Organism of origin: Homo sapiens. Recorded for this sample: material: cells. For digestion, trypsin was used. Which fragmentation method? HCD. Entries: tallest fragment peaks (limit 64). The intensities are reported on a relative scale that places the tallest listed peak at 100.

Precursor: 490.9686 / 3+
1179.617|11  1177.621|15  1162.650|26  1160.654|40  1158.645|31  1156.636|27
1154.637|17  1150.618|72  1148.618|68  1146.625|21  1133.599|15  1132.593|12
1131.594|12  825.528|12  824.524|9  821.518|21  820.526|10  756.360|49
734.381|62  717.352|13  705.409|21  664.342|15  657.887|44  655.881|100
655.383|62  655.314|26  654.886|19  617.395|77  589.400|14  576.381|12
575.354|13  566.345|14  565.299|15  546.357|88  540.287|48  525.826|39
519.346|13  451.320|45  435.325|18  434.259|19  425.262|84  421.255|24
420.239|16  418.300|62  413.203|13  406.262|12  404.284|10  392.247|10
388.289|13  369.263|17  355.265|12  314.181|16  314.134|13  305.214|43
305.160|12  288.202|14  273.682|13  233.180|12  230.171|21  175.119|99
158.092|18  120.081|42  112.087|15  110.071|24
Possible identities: {"(+304.21)-K(+304.21)PSEVFR": "90%"}
Mods: a TMTpro tag on the N-terminus and a TMTpro tag on K1; Molecular formula: C55[13C]14H113N13[15N]4O17; Calculated monoisotopic mass: 1469.8851 Da; Backbone bonds with an ion: 4 of 6; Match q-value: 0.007; Residues the ladder does not order: P2-E4
Fragment annotation: 175.119 (y1); 734.381 (y6); 305.214 (cleaved tag); 120.081 (F immonium); 525.826 (b4++); 421.255 (y3); 158.092 (y1-NH3); 369.263 (b1++); 112.087 (R-NH3 immonium); 717.352 (y6-NH3); 575.354 (b5++); 305.160 (y2-NH3)